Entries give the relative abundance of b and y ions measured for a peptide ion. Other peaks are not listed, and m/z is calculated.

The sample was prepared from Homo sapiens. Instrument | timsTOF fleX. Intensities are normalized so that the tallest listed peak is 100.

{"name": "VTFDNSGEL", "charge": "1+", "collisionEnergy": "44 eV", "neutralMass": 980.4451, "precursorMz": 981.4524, "ions": [[519.241, 33, "y5+"], [577.262, 64, "b5+"], [634.268, 100, "y6+"], [664.294, 75, "b6+"], [721.315, 93, "b7+"], [781.336, 57, "y7+"], [850.358, 97, "b8+"]]}

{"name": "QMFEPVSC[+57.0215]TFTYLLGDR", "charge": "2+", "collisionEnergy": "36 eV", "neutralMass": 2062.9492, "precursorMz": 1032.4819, "ions": [[347.167, 43, "y3+"], [460.251, 51, "y4+"], [536.217, 78, "b4+"], [573.336, 56, "y5+"], [633.270, 8, "b5+"], [732.339, 100, "b6+"], [736.399, 58, "y6+"], [984.515, 42, "y8+"], [1080.449, 63, "b9+"], [1332.625, 42, "y11+"], [1657.789, 13, "y14+"]]}

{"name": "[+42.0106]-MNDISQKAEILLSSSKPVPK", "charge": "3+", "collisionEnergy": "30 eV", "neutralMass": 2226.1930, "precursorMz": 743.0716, "ions": [[244.166, 100, "y2+"], [403.128, 55, "b3+"], [430.203, 62, "b7++"], [440.287, 48, "y4+"], [471.785, 82, "y9++"], [516.212, 58, "b4+"], [528.327, 100, "y10++"], [568.382, 54, "y5+"], [586.784, 95, "b10++"], [603.244, 66, "b5+"], [643.326, 64, "b11++"], [655.414, 83, "y6+"], [742.446, 48, "y7+"], [743.385, 83, "b13++"], [829.478, 64, "y8+"], [856.501, 45, "y16++"], [930.435, 36, "b8+"], [942.562, 59, "y9+"], [970.557, 58, "y18++"], [992.525, 28, "b18++"], [1027.578, 53, "y19++"], [1055.646, 61, "y10+"], [1059.478, 9, "b9+"], [1168.730, 43, "y11+"], [1172.562, 37, "b10+"], [1285.646, 28, "b11+"]]}

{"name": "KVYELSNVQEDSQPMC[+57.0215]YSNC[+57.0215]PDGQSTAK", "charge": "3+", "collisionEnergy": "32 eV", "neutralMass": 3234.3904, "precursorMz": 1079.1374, "ions": [[760.865, 88, "b13++"], [803.389, 66, "y8+"], [858.345, 84, "y15++"], [922.374, 38, "y16++"], [933.504, 75, "b8+"], [963.420, 27, "y9+"], [1079.975, 19, "b18++"], [1151.954, 44, "y20++"], [1201.488, 49, "y21++"], [1217.011, 17, "b20++"], [1265.538, 100, "b21++"], [1327.558, 58, "y12+"], [1520.723, 21, "b13+"]]}

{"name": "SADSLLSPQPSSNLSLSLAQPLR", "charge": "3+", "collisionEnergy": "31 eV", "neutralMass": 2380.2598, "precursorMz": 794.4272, "ions": [[288.203, 47, "y2+"], [292.679, 58, "y5++"], [385.256, 82, "y3+"], [474.219, 48, "b5+"], [513.314, 39, "y4+"], [584.352, 100, "y5+"], [587.304, 59, "b6+"], [606.359, 62, "y11++"], [674.336, 94, "b7+"], [693.391, 16, "y13++"], [697.436, 65, "y6+"], [741.917, 74, "y14++"], [771.388, 8, "b8+"], [784.468, 50, "y7+"], [854.473, 37, "y16++"], [897.552, 39, "y8+"], [897.989, 40, "y17++"], [899.447, 51, "b9+"], [954.531, 41, "y18++"], [984.584, 40, "y9+"], [1097.668, 43, "y10+"], [1170.564, 8, "b12+"], [1284.607, 6, "b13+"], [1484.723, 17, "b15+"]]}

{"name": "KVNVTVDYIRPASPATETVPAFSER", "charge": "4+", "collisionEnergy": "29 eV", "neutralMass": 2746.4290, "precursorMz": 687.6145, "ions": [[353.680, 22, "y6++"], [391.194, 5, "y3+"], [403.214, 7, "y7++"], [441.282, 5, "b4+"], [516.790, 6, "b9++"], [518.259, 9, "y9++"], [538.262, 7, "y4+"], [542.330, 3, "b5+"], [568.783, 8, "y10++"], [594.840, 6, "b10++"], [609.299, 9, "y5+"], [641.398, 4, "b6+"], [652.828, 4, "y12++"], [678.885, 4, "b12++"], [706.352, 100, "y6+"], [722.401, 14, "b13++"], [756.425, 3, "b7+"], [805.420, 6, "y7+"], [806.446, 20, "b15++"], [856.970, 15, "b16++"], [858.439, 3, "y16++"], [906.468, 5, "y8+"], [919.488, 5, "b8+"], [921.491, 15, "b17++"], [972.015, 15, "b18++"], [1021.549, 13, "b19++"], [1032.572, 1, "b9+"], [1035.510, 4, "y9+"], [1136.558, 5, "y10+"], [1188.674, 3, "b10+"]]}

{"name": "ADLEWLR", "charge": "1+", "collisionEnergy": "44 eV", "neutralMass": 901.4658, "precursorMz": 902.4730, "ions": [[429.198, 69, "b4+"], [474.282, 58, "y3+"], [615.277, 90, "b5+"], [716.409, 100, "y5+"], [728.361, 90, "b6+"], [831.436, 70, "y6+"]]}

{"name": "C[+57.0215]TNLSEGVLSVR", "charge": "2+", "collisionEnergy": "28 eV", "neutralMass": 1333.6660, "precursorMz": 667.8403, "ions": [[361.219, 64, "y3+"], [376.129, 62, "b3+"], [489.213, 24, "b4+"], [573.372, 21, "y5+"], [576.245, 54, "b5+"], [630.393, 56, "y6+"], [759.436, 100, "y7+"], [846.468, 24, "y8+"], [861.377, 23, "b8+"], [959.552, 68, "y9+"], [974.461, 29, "b9+"], [1073.595, 10, "y10+"], [1174.643, 68, "y11+"]]}

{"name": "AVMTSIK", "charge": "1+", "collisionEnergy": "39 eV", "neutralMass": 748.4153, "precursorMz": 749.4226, "ions": [[448.277, 21, "y4+"], [490.233, 100, "b5+"], [579.317, 74, "y5+"], [603.317, 58, "b6+"], [678.385, 44, "y6+"]]}

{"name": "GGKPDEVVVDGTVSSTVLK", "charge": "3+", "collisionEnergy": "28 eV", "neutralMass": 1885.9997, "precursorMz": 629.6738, "ions": [[340.198, 60, "b4+"], [359.265, 46, "y3+"], [391.706, 42, "b8++"], [441.240, 50, "b9++"], [455.225, 42, "b5+"], [460.313, 17, "y4+"], [498.753, 54, "b10++"], [547.345, 11, "y5+"], [553.309, 26, "y11++"], [577.788, 32, "b12++"], [584.267, 20, "b6+"], [627.322, 72, "b13++"], [634.377, 100, "y6+"], [683.336, 95, "b7+"], [714.354, 28, "b15++"], [733.445, 35, "y7+"], [782.404, 47, "b8+"], [834.493, 26, "y8+"], [881.473, 18, "b9+"], [891.515, 30, "y9+"], [996.500, 21, "b10+"], [1006.542, 31, "y10+"], [1053.521, 23, "b11+"], [1105.610, 22, "y11+"], [1154.569, 13, "b12+"], [1253.637, 37, "b13+"]]}

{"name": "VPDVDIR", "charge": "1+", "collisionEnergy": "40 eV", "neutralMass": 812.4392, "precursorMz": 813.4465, "ions": [[288.203, 86, "y2+"], [502.298, 100, "y4+"], [526.251, 74, "b5+"], [617.325, 82, "y5+"], [639.335, 52, "b6+"]]}